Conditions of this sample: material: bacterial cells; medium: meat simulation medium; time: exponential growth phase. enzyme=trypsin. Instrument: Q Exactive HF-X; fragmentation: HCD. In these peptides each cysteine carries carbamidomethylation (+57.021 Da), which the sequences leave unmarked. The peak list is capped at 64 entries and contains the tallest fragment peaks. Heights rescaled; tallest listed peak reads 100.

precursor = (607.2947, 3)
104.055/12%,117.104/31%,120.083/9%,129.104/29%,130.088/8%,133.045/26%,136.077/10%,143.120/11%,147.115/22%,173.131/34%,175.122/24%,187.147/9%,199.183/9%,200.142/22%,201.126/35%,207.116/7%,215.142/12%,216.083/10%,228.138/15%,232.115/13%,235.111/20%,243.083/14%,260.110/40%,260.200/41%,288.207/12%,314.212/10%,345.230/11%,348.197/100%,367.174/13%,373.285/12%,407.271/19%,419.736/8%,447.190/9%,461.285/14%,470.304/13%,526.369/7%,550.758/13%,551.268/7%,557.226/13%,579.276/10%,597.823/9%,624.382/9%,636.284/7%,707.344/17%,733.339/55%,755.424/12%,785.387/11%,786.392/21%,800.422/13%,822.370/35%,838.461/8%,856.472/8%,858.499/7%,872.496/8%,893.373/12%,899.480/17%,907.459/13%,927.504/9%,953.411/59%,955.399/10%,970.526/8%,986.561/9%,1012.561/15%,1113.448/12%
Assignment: KLEVPGMTACPNCGASK
Confidence: confident
Calculated monoisotopic mass: 1818.8427 Da
Share of listed intensity explained: 23%
Bond coverage: 8 of 16
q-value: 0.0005
Protein's organism: Brochothrix thermosphacta
Cleavage: one end was not made by the enzyme
Order not fixed by the main ion series: K1-V4, P5-G6, N12-S16
Labelled peaks:
147.115  y1+
636.284  y6+
733.339  y7+
367.174  y7++
893.373  y8+
447.190  y8++
470.304  b4+
624.382  b6+
755.424  b7+
856.472  b8+
927.504  b9+
129.104  y1-H2O+
130.088  y1-NH3+
838.461  b8-H2O+
419.736  b8-H2O++
104.055  M immonium
133.045  C(cam) immonium